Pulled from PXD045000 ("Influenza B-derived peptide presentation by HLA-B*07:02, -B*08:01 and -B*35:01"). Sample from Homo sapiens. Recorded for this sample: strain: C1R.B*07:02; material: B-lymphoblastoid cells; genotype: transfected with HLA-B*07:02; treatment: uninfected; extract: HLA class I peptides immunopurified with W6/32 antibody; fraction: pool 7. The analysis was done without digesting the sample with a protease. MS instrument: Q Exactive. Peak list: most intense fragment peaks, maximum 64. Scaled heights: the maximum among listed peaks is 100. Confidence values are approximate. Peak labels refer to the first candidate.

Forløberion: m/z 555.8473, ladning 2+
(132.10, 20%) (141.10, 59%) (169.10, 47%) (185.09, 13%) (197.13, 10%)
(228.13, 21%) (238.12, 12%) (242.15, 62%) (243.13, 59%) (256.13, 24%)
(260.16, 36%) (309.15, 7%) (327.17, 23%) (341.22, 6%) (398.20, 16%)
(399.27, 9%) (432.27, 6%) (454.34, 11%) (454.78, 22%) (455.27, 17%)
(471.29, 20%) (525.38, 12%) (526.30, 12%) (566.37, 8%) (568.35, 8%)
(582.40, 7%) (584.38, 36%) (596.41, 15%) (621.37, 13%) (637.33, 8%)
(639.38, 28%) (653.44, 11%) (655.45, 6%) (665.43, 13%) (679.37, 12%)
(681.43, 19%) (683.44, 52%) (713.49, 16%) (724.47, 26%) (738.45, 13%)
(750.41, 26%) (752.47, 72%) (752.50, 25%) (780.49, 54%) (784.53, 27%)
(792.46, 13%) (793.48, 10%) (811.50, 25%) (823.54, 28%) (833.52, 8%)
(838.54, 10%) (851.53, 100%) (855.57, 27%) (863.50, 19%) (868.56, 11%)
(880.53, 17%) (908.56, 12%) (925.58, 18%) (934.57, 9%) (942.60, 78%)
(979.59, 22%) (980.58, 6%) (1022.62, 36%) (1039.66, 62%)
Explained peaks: 132.10 y1, 141.10 a2, 169.10 b2, 185.09 int. PS, 228.13 a3, 238.12 b3-H2O, 242.15 y2-H2O, 243.13 y2-NH3, 256.13 b3, 260.16 y2, 309.15 b4-H2O, 327.17 b4, 341.22 y3-H2O, 398.20 b5, 526.30 b6, 568.35 int. PSAAKL, 621.37 b7-H2O, 639.38 b7, 713.49 y6, 724.47 a8, 752.47 b8, 784.53 y7, 823.54 a9, 833.52 b9-H2O, 838.54 y8-NH3, 851.53 b9, 855.57 y8, 925.58 y9-NH3, 942.60 y9, 979.59 b10, 1022.62 y10-NH3, 1039.66 y10
Best candidate: APSAAKLLVQL
Posterior probability: 0.99
Bond coverage: 10 of 10
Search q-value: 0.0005
From protein: Probable E3 ubiquitin-protein ligase HERC1 (HERC1, Q15751)
Residues: 3277-3287
Species: Homo sapiens
Observed mass: 1109.680 Da
Residues whose order the peaks leave open: none